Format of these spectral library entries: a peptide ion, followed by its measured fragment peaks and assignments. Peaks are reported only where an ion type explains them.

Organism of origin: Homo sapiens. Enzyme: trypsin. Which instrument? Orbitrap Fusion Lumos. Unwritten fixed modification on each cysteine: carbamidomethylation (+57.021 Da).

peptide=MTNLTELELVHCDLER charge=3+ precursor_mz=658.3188
```text
175.1183(34.2) y1
205.0997(32.9) a2
233.0957(23.9) b2
329.1271(23.7) b3-H2O
642.3306(23.8) y10++
692.3036(33.0) y5
757.3683(50.5) y12++
829.3617(100.0) y6
928.4266(59.9) y7
1041.5159(50.9) y8
1170.5474(39.5) y9
1283.6262(24.0) y10
```
Assignment confidence: 0.99

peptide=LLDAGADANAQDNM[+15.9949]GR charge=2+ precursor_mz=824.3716
```text
175.1174(12.5) y1
199.1801(62.6) a2
227.1749(28.5) b2
232.1396(26.8) y2
244.0909(18.3) int(QD)
300.1549(15.4) int(LDA)
315.1298(26.7) int(AQD)
342.2014(48.8) b3
357.1773(12.3) int(LDAG)
921.3868(46.8) y8
992.4207(72.0) y9
1107.4469(94.6) y10
1178.4812(35.6) y11
1235.5074(100.0) y12
1306.5389(35.3) y13
1404.5515(17.4) y14-NH3
1421.5698(82.0) y14
```
Assignment confidence: 0.99

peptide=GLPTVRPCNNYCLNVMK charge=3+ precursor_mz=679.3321
```text
171.1124(81.8) b2
278.1530(57.2) y2
388.1648(24.5) int(CLN)
491.2652(32.8) y4
604.3503(28.0) y5
764.3806(45.1) y6
825.8889(23.2) y13-NH3++
834.3915(32.7) y13++
884.9172(100.0) y14++
927.4435(23.1) y7
933.4442(80.2) y15++
995.4996(75.9) b9
```
Assignment confidence: 0.99

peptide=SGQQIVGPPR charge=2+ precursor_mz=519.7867
```text
101.0705(21.6) imm. Q
145.0603(14.0) b2
175.1182(15.4) y1
257.1230(8.4) int(QQ)
272.1718(8.6) y2
273.1199(21.2) b3
369.2246(29.4) y3
384.1525(8.6) b4-NH3
401.1777(26.9) b4
426.2457(97.0) y4
497.2334(6.6) b5-NH3
514.2616(14.1) b5
525.3141(100.0) y5
638.3976(51.4) y6
749.4331(9.0) y7-NH3
766.4547(44.5) y7
```
Assignment confidence: 0.99

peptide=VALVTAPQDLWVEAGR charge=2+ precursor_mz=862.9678
```text
143.1170(6.4) a2
159.0919(4.3) imm. W
171.1120(13.8) b2
175.1181(5.1) y1
185.1279(3.5) int(AL)
185.1632(2.8) int(LV-CO)
213.1582(4.4) int(LV)
254.1497(5.1) int(VTA-H2O)
272.1597(4.7) int(VTA)
284.1963(25.4) b3
303.1785(5.6) y3
385.2441(4.5) int(ALVT)
432.2226(3.8) y4
466.3004(4.7) b5-H2O
531.2864(6.4) y5
585.8000(5.7) y10++
717.3710(7.0) y6
830.4525(13.9) y7
945.4779(7.5) y8
1170.5876(100.0) y10
1241.6279(24.1) y11
1342.6721(52.6) y12
1441.7394(10.4) y13
```
Assignment confidence: 0.99